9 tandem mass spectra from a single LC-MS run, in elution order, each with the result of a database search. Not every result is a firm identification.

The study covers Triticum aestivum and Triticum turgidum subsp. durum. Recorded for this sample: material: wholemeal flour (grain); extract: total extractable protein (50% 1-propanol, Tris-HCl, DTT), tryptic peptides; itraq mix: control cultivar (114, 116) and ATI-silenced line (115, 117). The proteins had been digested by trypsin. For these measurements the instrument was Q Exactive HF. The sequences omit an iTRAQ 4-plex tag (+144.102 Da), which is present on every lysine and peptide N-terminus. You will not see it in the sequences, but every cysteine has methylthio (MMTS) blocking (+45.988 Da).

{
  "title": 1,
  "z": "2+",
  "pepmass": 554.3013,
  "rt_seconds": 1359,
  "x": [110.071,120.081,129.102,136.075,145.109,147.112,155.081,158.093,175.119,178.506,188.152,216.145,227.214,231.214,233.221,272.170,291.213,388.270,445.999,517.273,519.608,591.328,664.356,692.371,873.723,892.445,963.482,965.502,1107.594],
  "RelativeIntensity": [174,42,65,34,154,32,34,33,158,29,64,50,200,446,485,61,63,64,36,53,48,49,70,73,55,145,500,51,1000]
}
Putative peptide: AAETLATMR
ID confidence: 0.75
Observed mass: 1106.588 Da
Interpreted peaks: {"p": 1107.594, "y1": 175.119, "tag ion": 145.109, "y8": 892.445, "y6": 692.371, "a1": 188.152, "b4": 517.273, "b1": 216.145, "y5": 591.328, "y1-NH3": 158.093}

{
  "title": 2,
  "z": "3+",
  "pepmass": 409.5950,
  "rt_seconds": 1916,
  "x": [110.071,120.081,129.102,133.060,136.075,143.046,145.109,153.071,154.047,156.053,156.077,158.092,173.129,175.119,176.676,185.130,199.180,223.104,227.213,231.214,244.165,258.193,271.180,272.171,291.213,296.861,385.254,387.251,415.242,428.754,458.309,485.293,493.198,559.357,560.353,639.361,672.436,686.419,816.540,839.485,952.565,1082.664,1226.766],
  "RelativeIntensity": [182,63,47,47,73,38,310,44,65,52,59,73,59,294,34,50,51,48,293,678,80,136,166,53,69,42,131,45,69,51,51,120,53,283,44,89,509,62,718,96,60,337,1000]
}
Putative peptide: ILSIDRPLR
ID confidence: 0.95
Modified residues: only the fixed ones
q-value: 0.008
Observed mass: 1225.763 Da
Interpreted peaks: {"p": 1226.766, "tag ion": 145.109, "y1": 175.119, "y4²⁺": 271.180, "b1": 258.193, "y3": 385.254, "y8²⁺": 485.293, "y5-NH3": 639.361, "y1-NH3": 158.092, "b5": 686.419, "y8-NH3": 952.565, "y7²⁺": 428.754, "b3": 458.309}

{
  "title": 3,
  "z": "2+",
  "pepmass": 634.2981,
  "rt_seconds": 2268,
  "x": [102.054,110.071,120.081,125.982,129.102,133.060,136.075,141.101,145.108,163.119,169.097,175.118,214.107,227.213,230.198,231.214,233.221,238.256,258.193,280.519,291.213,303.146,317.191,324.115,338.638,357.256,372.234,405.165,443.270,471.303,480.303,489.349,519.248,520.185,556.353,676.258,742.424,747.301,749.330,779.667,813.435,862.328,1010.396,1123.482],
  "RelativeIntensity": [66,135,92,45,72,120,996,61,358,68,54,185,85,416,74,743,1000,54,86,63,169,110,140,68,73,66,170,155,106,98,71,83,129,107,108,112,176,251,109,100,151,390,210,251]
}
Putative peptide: LNLCDSDAAR
ID confidence: 0.75
Observed mass: 1266.582 Da
Interpreted peaks: {"tag ion": 145.108, "y9": 1010.396, "y1": 175.118, "b2": 372.234, "y3": 317.191, "y5": 519.248, "b1": 258.193, "a1": 230.198}

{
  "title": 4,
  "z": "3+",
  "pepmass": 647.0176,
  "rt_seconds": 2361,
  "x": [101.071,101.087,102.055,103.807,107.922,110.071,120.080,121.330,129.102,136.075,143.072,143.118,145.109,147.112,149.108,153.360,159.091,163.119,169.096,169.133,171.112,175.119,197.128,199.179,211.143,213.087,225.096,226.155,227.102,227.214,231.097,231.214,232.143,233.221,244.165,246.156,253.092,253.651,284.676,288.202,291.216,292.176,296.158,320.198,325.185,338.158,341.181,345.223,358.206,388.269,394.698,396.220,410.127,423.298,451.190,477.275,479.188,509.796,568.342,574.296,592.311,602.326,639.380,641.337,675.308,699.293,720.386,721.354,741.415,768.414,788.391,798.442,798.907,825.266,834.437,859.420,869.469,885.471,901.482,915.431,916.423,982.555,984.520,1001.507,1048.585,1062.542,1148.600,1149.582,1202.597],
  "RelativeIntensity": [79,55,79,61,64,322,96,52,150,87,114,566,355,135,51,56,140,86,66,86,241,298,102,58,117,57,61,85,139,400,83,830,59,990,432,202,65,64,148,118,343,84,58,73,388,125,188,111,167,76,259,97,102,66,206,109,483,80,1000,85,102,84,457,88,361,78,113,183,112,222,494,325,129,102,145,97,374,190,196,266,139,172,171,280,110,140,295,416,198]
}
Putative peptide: TVPEVAGLIGHEDADK
ID confidence: 0.75
Observed mass: 1938.031 Da
Interpreted peaks: {"tag ion": 145.109, "y1": 291.216, "b7": 798.442, "immonium H": 110.071, "y7": 915.431, "b1": 246.156, "y5": 721.354, "b6": 741.415, "b2": 345.223, "y3": 477.275, "y4": 592.311, "p-NH3³⁺": 641.337, "y4-H2O": 574.296, "immonium E": 102.055}

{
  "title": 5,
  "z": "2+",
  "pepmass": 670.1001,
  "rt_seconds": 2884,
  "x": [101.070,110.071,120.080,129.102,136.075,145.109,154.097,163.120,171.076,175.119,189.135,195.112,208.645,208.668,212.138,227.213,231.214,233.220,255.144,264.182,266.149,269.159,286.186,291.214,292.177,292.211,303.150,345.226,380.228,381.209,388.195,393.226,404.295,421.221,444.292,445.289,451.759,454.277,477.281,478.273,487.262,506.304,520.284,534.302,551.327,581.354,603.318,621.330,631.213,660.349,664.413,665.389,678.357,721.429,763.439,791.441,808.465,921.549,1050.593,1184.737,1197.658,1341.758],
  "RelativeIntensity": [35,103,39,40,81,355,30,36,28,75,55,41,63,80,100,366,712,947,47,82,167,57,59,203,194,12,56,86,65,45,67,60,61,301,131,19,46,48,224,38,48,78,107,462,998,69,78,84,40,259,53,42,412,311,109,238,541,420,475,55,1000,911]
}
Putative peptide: none found
Observed mass: 1338.186 Da

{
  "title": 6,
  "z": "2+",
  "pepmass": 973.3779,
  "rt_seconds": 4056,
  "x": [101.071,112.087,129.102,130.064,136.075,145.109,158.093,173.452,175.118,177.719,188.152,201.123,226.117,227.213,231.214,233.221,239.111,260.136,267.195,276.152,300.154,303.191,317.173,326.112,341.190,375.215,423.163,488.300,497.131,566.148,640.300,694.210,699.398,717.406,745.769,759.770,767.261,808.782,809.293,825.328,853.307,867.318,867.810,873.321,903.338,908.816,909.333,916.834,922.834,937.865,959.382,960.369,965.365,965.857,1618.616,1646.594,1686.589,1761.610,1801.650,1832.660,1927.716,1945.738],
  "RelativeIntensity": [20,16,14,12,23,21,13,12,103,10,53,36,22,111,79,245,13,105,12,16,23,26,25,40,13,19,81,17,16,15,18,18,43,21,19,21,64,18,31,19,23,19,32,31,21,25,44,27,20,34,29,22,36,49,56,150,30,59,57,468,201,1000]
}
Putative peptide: none found
Observed mass: 1944.741 Da

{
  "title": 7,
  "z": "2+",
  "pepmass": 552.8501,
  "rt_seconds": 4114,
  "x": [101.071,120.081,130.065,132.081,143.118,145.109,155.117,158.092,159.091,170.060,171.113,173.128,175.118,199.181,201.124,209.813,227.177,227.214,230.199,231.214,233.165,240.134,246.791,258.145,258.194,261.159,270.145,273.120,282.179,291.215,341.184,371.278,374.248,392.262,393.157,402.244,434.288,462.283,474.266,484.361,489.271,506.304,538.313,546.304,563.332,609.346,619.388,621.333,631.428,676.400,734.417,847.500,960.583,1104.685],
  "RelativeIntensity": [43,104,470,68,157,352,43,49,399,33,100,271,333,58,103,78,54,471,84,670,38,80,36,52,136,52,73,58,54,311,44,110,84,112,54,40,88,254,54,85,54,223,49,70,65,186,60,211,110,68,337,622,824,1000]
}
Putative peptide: LLLFLADR
ID confidence: 0.75
Observed mass: 1103.686 Da
Interpreted peaks: {"p": 1104.685, "y7": 847.500, "tag ion": 145.109, "y6": 734.417, "y1": 175.118, "y5": 621.333, "b1": 258.194, "b4": 631.428, "b2": 371.278, "immonium F": 120.081, "b3": 484.361, "a1": 230.199, "y2-NH3": 273.120, "y4": 474.266, "y1-NH3": 158.092}

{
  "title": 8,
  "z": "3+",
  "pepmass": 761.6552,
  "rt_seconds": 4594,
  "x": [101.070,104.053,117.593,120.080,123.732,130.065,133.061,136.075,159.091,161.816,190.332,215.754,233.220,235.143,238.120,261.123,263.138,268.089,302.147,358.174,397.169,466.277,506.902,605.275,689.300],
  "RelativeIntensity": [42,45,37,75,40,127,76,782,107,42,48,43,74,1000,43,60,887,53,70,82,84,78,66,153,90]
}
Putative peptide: no confident match
Observed mass: 2281.944 Da

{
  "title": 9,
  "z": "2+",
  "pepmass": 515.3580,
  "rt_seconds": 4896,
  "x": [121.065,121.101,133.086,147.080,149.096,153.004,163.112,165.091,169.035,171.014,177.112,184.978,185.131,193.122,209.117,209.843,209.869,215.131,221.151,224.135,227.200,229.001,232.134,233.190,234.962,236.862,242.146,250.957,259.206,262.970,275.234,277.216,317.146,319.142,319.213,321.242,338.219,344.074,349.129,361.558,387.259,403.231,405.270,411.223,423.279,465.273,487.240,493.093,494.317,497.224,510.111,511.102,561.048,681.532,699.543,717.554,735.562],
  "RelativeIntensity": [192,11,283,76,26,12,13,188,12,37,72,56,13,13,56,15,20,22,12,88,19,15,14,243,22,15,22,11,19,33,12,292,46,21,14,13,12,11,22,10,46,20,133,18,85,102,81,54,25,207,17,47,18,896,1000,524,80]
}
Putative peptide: no reliable match
Observed mass: 1028.701 Da